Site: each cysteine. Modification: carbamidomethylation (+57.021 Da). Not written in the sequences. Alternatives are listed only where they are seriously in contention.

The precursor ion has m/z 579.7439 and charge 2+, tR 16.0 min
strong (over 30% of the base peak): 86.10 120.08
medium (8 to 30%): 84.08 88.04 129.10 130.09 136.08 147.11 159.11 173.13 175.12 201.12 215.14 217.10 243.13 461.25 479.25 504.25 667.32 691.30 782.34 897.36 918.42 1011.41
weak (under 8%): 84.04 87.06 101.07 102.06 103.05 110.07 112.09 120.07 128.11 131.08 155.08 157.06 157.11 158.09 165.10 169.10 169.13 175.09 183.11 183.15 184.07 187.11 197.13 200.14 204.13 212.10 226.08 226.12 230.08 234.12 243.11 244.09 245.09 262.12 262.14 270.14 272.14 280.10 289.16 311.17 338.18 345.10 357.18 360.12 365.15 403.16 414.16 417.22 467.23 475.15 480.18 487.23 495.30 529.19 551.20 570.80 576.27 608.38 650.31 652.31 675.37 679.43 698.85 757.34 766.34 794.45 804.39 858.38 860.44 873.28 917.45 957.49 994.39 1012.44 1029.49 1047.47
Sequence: FNDDYSQNR
Confidence: firm
Lower-ranked matches: none in contention
PTMs: none | Mass error: -0.4 ppm | Intensity explained: 45% | Observed mass: 1157.473 Da | Order not fixed by the main ion series: none
Peak assignments: 84.04 imm Q-NH3; 87.06 imm N; 88.04 imm D; 101.07 imm Q; 112.09 imm R-NH3; 120.08 imm F; 136.08 imm Y; 157.11 y1-H2O; 158.09 y1-NH3; 175.12 y1; 234.12 a2; 245.09 b2-NH3; 262.12 b2; 272.14 y2-NH3; 289.16 y2; 345.10 internal NDD; 360.12 b3-NH3; 417.22 y3; 475.15 b4-NH3; 487.23 y4-NH3; 504.25 y4; 667.32 y5; 782.34 y6; 897.36 y7; 994.39 y8-NH3; 1011.41 y8

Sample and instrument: Enzyme: trypsin. The method of fragmentation was HCD.